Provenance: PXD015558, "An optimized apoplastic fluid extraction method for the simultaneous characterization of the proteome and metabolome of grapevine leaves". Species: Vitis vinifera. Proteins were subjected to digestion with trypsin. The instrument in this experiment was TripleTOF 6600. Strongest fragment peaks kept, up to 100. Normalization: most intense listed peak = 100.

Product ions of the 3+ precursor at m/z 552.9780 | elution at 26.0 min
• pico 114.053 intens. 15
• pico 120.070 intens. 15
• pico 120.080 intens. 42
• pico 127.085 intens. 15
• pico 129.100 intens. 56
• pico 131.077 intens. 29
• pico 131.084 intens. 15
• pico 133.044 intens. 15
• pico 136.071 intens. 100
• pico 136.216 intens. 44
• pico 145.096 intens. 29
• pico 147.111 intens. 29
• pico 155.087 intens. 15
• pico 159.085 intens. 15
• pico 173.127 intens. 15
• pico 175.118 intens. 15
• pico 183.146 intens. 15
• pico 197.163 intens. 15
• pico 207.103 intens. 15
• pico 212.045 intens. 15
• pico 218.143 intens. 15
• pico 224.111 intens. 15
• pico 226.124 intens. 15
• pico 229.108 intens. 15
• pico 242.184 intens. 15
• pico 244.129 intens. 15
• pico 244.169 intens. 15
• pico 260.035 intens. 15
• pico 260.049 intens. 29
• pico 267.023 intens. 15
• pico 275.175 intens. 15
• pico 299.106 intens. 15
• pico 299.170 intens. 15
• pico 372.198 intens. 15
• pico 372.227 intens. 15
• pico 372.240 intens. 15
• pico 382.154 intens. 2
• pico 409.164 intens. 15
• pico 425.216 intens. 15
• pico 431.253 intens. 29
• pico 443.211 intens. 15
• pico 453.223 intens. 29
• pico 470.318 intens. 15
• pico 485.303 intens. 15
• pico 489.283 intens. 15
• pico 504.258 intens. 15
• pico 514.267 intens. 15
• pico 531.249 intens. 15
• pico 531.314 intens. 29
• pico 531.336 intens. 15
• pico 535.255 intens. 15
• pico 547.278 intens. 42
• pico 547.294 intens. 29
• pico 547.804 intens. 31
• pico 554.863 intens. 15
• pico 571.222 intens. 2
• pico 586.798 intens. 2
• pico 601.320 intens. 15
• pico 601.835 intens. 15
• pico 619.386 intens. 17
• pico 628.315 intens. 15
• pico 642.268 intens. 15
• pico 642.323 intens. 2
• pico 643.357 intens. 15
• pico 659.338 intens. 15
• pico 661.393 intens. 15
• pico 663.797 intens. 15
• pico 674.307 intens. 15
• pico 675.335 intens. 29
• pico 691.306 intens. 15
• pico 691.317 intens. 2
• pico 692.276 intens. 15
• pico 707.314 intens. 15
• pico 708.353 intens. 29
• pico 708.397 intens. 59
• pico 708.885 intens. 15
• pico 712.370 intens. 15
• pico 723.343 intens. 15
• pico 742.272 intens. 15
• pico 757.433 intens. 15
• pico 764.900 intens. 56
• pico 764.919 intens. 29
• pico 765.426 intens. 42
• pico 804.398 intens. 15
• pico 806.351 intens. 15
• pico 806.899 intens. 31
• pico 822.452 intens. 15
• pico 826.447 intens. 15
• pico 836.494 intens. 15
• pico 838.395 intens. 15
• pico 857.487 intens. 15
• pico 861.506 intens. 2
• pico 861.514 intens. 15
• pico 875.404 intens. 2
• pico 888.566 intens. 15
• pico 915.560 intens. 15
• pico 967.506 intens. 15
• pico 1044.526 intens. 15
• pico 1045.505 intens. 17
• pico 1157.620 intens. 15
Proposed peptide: KLVDRFNNGQLPGAK, firm
Modified residues: none | Error: +0.9 ppm | Intensity explained: 21% | Bond coverage: 10 of 14 | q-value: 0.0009 | Neutral mass: 1655.912 Da
Ion assignments:
* 120.080 = F immonium
* 129.100 = y1-H2O
* 147.111 = y1
* 218.143 = y2
* 242.184 = b2
* 275.175 = y3
* 372.227 = y4
* 485.303 = y5
* 514.267 = b9-NH3++
* 547.294 = precursor-NH3+++
* 586.798 = b10++
* 601.320 = y11++
* 643.357 = b11++
* 708.353 = y13++
* 764.919 = y14++
* 765.426 = y14++ isotope
* 1044.526 = b9
* 1045.505 = y10